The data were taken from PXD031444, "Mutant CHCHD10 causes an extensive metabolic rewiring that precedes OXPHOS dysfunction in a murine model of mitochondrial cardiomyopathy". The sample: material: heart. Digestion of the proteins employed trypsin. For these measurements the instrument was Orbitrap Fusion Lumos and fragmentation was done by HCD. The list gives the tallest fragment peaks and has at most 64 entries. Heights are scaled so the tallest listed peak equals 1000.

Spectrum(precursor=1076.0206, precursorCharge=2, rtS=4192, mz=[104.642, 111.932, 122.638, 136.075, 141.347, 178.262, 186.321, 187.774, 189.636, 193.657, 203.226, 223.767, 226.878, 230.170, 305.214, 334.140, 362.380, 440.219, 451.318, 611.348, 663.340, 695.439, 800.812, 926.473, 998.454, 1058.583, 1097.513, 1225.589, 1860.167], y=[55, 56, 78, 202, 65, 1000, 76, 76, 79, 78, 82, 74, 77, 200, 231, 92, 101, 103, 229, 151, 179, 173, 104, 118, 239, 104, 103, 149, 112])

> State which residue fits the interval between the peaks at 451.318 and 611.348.
A difference of 160.030 is observed; it matches cysteine (C) with carbamidomethylation, residue mass 160.031.

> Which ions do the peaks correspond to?
b6 at 998.454, tag ion at 305.214, y1 at 451.318, imm(Y) at 136.075, b3 at 663.340, y2 at 611.348, b8 at 1225.589, y4 at 926.473, b7 at 1097.513

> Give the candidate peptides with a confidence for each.
[+304.2071]-GWDGYDVQWEC[+57.0215]K[+304.2071]
Confidence: fairly confident

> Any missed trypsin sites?
It has none.

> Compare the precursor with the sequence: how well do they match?
Compared with the calculated m/z (1076.0267), the error amounts to -5.7 ppm.

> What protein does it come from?
Store-operated calcium entry-associated regulatory factor (Saraf, Q8R3Q0), residues 88 to 99.